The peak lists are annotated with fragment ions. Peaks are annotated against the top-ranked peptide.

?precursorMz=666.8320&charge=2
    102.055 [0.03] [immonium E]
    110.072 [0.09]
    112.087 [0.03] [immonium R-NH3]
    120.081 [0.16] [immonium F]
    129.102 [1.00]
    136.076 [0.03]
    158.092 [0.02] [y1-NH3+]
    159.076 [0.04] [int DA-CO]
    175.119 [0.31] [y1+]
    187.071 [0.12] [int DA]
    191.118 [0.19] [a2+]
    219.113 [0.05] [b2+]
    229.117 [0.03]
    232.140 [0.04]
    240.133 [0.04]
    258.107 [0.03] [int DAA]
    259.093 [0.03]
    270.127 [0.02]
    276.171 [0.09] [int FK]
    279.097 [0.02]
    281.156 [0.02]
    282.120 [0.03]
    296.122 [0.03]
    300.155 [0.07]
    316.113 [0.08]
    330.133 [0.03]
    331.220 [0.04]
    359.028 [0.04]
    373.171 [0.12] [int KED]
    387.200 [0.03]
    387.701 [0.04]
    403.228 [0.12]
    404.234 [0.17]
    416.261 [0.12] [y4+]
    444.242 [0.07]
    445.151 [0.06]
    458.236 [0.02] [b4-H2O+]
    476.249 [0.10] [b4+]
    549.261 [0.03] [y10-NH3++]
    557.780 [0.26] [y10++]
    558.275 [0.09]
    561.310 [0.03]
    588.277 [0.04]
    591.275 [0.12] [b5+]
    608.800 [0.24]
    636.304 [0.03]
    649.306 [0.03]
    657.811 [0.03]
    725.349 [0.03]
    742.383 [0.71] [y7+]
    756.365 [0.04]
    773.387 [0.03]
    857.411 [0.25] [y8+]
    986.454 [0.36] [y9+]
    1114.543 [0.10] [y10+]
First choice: AFKEDPNDAAVR
Confidence: secure, 99%
Formula: C57H89N17O20 | Precursor error: +1.9 ppm | Explained intensity: 55% | Protein: Adventurous gliding motility protein AgmK (agmK, Q1D2V1) | Species: Myxococcus xanthus | Precursor neutral mass: 1331.649 Da

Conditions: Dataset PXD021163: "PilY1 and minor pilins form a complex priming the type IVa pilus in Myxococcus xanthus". Taxon: Myxococcus xanthus DK 1622. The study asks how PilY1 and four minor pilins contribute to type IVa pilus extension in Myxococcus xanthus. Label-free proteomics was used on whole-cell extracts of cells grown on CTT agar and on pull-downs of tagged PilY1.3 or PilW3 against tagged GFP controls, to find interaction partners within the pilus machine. Conditions of this sample: strain: DK1622 derivative. The proteins had been digested by trypsin. Note that the instrument was Q Exactive.